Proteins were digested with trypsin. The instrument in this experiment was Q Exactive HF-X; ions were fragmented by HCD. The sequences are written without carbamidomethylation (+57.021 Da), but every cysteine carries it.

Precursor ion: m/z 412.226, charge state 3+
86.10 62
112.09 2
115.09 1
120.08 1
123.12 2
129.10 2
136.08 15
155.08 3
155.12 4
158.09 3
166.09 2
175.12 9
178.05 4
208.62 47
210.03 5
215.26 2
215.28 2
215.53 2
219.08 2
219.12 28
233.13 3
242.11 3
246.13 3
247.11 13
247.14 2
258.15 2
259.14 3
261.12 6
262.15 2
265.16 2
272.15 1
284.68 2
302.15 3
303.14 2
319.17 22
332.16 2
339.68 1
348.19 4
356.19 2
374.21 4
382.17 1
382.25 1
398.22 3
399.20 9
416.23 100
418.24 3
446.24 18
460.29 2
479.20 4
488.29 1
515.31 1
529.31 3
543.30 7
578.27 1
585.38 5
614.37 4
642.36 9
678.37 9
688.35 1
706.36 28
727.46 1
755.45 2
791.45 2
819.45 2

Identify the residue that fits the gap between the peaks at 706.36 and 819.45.
Gap of 113.09 observed, consistent with residue mass 113.08 for leucine or isoleucine (L/I).

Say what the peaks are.
y1 175.12; y2 262.15; y3 319.17; y4 416.23; y4 2+ 208.62; y5 529.31; y5 2+ 265.16; b4 446.24; b5 543.30; b5 2+ 272.15; b6 706.36; b7 819.45; y1-NH3 158.09; y3-NH3 302.15; y4-H2O 398.22; y4-NH3 399.20; b4-CH4SO 382.25; b6-CH4SO 642.36; b6-H2O 688.35; b7-CH4SO 755.45; a6 678.37; a7 791.45; int. PG 155.08; int. M[Oxidation]A 219.08; int. VM[Oxidation]-CO 219.12; int. PY-CO 233.13; int. PGS 242.11; int. VM[Oxidation] 247.11; int. PY 261.12; int. APY 332.16; int. PYL 374.21; int. M[Oxidation]APY 479.20; imm(L/I) 86.10; imm(R-NH3) 112.09; imm(Y) 136.08

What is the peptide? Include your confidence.
KVM[Oxidation]APYLPGSR
Chance of being right: 99%